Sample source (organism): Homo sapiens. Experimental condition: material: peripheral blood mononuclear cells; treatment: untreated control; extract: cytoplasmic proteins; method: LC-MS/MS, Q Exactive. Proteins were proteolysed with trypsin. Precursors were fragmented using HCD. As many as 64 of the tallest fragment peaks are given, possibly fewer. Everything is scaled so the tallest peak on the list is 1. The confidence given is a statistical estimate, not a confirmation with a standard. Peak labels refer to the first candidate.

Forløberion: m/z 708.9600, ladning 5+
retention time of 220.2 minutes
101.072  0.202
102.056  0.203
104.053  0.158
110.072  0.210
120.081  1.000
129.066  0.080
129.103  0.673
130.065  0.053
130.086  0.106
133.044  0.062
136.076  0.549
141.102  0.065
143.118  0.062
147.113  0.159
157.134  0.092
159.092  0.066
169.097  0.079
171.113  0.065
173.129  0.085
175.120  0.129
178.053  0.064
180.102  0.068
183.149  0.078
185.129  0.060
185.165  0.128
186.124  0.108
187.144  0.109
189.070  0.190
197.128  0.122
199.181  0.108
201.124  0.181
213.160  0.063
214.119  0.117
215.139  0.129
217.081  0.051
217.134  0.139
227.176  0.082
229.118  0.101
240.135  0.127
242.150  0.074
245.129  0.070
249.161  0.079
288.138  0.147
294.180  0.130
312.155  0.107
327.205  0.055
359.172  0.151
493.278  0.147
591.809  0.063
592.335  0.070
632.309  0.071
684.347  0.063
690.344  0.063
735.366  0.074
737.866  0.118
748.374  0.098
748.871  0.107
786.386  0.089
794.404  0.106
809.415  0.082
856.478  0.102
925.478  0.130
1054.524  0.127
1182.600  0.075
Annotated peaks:
147.113 → y1 +K
294.180 → y2 +F
493.278 → y4 +AQ
592.335 → y5 +V
925.478 → y8 +GEF
1054.524 → y9 +E
1182.600 → y10 +K
591.809 → y10(2+)
737.866 → y12(2+) +YE
794.404 → y13(2+) +L
189.070 → b2 +MG
288.138 → b3 +V
684.347 → b12(2+)
748.374 → b13(2+) +Q
129.103 → y1-18
130.086 → y1-17
143.118 → int VA-28
171.113 → int VA
185.165 → int VL-28
186.124 → int NV-28
199.181 → int LL-28
201.124 → int VE-28
213.160 → int VL
214.119 → int NV
217.134 → int PF-28
227.176 → int LL
229.118 → int VE
242.150 → int LQ
245.129 → int PF
327.205 → int NVL
359.172 → int PFN
101.072 → Imm-Q
102.056 → Imm-E
104.053 → Imm-M
110.072 → Imm-H
120.081 → Imm-F
133.044 → Imm-C(cam)
136.076 → Imm-Y
748.871 → b13(2+) isotope
Possible sequences:
  MGVVEC[+57.0215]AKHELLQPFNVLYEKEGEFVAQFK with an M+1 precursor 85%
Chemical formula: C162H247N39O46S2
Calculated monoisotopic mass: 3538.7629 Da
Explained intensity: 75%
Bond coverage: 13 of 29
Protein: Proliferation-associated protein 2G4 (PA2G4, Q9UQ80)
Residues: 291-320
Order not shown by the fragments: M1-G2, V4-L12, P14-V17, Y19-E20, G23-F25, A27-Q28